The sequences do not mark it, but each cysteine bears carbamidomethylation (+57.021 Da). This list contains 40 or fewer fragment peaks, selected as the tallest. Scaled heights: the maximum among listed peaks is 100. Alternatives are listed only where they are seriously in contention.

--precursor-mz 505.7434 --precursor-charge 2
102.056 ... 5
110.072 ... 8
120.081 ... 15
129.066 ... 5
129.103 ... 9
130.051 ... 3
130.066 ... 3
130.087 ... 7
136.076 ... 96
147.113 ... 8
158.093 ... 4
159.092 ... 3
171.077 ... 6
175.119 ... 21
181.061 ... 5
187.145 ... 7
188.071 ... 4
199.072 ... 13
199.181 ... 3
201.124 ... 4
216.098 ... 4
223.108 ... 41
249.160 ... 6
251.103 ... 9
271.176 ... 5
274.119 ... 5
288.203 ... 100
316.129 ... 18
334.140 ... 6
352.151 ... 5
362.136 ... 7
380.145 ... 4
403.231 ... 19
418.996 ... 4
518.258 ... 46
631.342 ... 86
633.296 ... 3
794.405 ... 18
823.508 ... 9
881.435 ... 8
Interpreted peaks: y1 at 175.12, y2 at 288.20, y3 at 403.23, y4 at 518.26, y5 at 631.34, y6 at 794.41, y7 at 881.44, b1 at 130.05, b3 at 380.15, y1-NH3 at 158.09, y2-NH3 at 271.18, b2-H2O at 199.07, b3-H2O at 362.14, a1 at 102.06, a3 at 352.15, SY-CO internal at 223.11, SY internal at 251.10, Y immonium at 136.08
Best hit: (ac)-SSYLDDLR (99%)
Elemental formula: C43H67N11O17
Calculated monoisotopic mass: 1009.4716 Da
Backbone bonds with an ion: 7 of 7
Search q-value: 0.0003
Organism: Trypanosoma brucei
Precursor neutral mass: 1009.472 Da

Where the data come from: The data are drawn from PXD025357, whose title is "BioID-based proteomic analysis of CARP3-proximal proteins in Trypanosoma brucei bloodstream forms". Sample organism: Trypanosoma brucei. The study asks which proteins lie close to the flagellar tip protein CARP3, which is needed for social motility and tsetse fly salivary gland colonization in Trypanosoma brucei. The sample: material: cells; time: bloodstream form. The digesting enzyme was trypsin. The mass spectrometer was Q Exactive. Note that fragments of known charge are reported as if singly charged.